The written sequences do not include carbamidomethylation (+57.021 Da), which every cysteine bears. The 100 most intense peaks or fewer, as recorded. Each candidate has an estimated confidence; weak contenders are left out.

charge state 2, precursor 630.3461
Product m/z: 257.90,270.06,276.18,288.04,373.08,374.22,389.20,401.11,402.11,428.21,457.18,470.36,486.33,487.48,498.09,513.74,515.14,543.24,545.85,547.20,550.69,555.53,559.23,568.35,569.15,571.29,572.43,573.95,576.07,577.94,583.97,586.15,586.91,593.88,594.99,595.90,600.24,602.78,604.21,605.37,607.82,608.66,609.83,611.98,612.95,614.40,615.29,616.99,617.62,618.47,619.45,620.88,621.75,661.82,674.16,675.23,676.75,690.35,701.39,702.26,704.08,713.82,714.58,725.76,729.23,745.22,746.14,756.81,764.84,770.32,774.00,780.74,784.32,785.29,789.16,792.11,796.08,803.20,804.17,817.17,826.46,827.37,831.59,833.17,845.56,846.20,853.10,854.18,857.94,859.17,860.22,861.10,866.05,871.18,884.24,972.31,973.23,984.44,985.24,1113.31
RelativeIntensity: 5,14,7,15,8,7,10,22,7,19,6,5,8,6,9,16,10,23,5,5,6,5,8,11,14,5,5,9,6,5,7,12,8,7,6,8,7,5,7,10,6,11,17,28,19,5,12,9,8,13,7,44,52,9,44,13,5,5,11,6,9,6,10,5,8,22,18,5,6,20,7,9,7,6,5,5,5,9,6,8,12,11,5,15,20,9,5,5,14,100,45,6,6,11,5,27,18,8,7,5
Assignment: SSLINADGIIEK 99%
Backbone bonds with an ion: 9 of 11
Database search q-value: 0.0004
Protein: Lipoxygenase (KP509_38G012500, A0A8T2Q2H0)
Taxon: Ceratopteris richardii
Measured neutral mass: 1258.678 Da
Marked peaks: [(389.20, "y(3)"), (559.23, "y(5)"), (674.16, "y(6)"), (745.22, "y(7)"), (859.17, "y(8)"), (972.31, "y(9)"), (543.24, "y(10)^2"), (288.04, "b(3)"), (401.11, "b(4)"), (515.14, "b(5)"), (586.15, "b(6)"), (871.18, "b(9)"), (984.44, "b(10)"), (1113.31, "b(11)"), (270.06, "b(3)-H2O"), (498.09, "b(5)-NH3"), (569.15, "b(6)-NH3"), (854.18, "b(9)-NH3"), (373.08, "a(4) or y(7)^2"), (620.88, "precursor-H2O^2"), (402.11, "b(4) iso1"), (675.23, "y(6) iso1"), (860.22, "y(8) iso1"), (973.23, "y(9) iso1")]

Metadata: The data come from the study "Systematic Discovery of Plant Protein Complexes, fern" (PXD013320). organism=Ceratopteris richardii. Sample details: run type: fraction series; material: frond extract; extract: native extract, size exclusion chromatography. The peptides come from proteins digested with trypsin. The mass spectrometer used for acquisition was Orbitrap Fusion. Fragment masses are of low resolution, good to about 0.5 m/z.